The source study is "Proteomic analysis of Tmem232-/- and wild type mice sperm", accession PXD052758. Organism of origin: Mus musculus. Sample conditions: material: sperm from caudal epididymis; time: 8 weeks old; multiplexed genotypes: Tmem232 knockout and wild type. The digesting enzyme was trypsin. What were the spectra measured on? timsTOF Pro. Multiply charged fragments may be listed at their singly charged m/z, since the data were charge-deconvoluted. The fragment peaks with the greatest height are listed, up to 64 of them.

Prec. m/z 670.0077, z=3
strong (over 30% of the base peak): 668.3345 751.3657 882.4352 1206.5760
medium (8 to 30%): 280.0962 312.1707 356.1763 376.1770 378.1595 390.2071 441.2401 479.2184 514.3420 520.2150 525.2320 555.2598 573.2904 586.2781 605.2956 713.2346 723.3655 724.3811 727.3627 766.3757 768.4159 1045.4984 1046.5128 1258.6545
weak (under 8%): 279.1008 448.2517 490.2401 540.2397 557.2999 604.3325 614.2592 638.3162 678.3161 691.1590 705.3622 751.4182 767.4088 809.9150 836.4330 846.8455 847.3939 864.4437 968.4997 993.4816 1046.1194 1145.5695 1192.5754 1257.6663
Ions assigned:
y2 312.17
y4 555.26
y5 668.33
y6 767.41
y7 882.44
y8 1045.50
y10 1257.67
y13(2+) 809.92
b3 390.21
b6 751.37
b7 864.44
b5-18 586.28
a6 723.37
int. YVDF 525.23
Likeliest peptide: (+26.02)-VTYVDFLVYDVLDQHR
Posterior probability: 90%
Mass error: -4.4 ppm
Intensity explained: 39%
Cleavages seen: 9 of 15
Organism: Mus musculus
Measured neutral mass: 2007.001 Da
Order not shown by the fragments: V1-Y3, V4-F6, D13-Q14, H15-R16